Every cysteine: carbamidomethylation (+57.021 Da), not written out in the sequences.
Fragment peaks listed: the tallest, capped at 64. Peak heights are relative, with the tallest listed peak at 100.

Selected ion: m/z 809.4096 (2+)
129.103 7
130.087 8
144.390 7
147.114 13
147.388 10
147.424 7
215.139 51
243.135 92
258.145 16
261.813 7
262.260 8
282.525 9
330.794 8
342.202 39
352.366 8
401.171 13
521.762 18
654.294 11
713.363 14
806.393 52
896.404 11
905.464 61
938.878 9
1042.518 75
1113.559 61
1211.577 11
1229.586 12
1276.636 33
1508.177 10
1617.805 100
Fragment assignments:
m/z 129.103: y1-H2O
m/z 130.087: y1-NH3
m/z 147.114: y1
m/z 215.139: a2
m/z 243.135: b2
m/z 258.145: y2-H2O
m/z 342.202: b3
m/z 521.762: y9++
m/z 713.363: b6
m/z 806.393: y7
m/z 905.464: y8
m/z 1042.518: y9
m/z 1113.559: y10
m/z 1211.577: b11-H2O
m/z 1229.586: b11
m/z 1276.636: y11
Top candidate: ELVYAHVSDSQLEK, very high, 99%
Modifications: none
Calculated mass: 1616.8046 Da
Precursor mass error: +0.0 ppm
Cleavages seen: 8 of 13
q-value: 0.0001
Observed mass: 1616.805 Da

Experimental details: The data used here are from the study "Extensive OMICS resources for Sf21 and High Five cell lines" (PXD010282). Organisms in this study: Spodoptera frugiperda and Trichoplusia ni. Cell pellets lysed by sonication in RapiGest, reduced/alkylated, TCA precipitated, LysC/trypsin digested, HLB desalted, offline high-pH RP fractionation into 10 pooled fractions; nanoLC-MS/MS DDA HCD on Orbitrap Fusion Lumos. Sample details: strain: High Five; material: cells; extract: tryptic peptides, high pH reversed-phase prefractionated; method: MaxQuant Andromeda peak list, HCD FTMS. The digestion used trypsin. Where isotope peaks gave a fragment's charge, it was converted to its singly charged m/z.